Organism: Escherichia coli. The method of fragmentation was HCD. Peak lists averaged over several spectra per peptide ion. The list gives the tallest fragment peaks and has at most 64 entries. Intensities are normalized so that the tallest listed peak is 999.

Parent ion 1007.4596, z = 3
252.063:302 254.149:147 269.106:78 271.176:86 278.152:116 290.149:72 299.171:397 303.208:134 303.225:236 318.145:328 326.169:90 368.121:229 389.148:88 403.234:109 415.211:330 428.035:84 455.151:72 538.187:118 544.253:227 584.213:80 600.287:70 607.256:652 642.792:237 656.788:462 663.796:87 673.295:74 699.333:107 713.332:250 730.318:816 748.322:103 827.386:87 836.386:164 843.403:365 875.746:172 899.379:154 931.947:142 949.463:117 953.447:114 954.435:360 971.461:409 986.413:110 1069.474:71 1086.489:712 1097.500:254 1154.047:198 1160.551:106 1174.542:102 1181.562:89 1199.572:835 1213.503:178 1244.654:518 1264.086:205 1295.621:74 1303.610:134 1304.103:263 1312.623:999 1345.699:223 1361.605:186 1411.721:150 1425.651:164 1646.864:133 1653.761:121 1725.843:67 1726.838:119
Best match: ANLPGYLGNC[+57.0215]HSS[+79.9663]GTVILDQLGEEHMK 0.55; else ANLPGYLGNC[+57.0215]HS[+79.9663]SGTVILDQLGEEHMK 0.30; else ANLPGYLGNC[+57.0215]HSSGT[+79.9663]VILDQLGEEHMK 0.15
These differ only in where the modification sits.
Protein match: Phosphopentomutase (deoB, P0A6K6) | Protein's organism: Escherichia coli
Labelled peaks (best match):
252.063 302 ?
254.149 147 ?
269.106 78 int(HM)
271.176 86 a3+
278.152 116 y2+
290.149 72 ?
299.171 397 b3+
303.208 134 ?
303.225 236 ?
318.145 328 int(PGY)
326.169 90 ?
368.121 229 ?
389.148 88 ?
403.234 109 ?
415.211 330 y3+
428.035 84 ?
455.151 72 ?
538.187 118 ?
544.253 227 y4+
584.213 80 ?
600.287 70 y10++
607.256 652 ?
642.792 237 b12++
656.788 462 ?
663.796 87 ?
673.295 74 y5+
699.333 107 ?
713.332 250 ?
730.318 816 y6+
748.322 103 ?
827.386 87 ?
836.386 164 ?
843.403 365 y7+
875.746 172 ?
899.379 154 ?
931.947 142 y17-H3PO4++
949.463 117 ?
953.447 114 y8-H2O+
954.435 360 y8-NH3+
971.461 409 y8+
986.413 110 ?
1069.474 71 y9-NH3+
1086.489 712 y9+
1097.500 254 y20-H3PO4++
1154.047 198 y21-H3PO4++
1160.551 106 ?
1174.542 102 b22++
1181.562 89 y10-H2O+
1199.572 835 y10+
1213.503 178 ?
1244.654 518 ?
1264.086 205 y23-H3PO4++
1295.621 74 y11-NH3+
1303.610 134 ?
1304.103 263 ?
1312.623 999 ?
1345.699 223 ?
1361.605 186 y24++
1411.721 150 y12+
1425.651 164 ?
1646.864 133 ?
1653.761 121 ?
1725.843 67 y16-H3PO4+
1726.838 119 y16-H3PO4+ isotope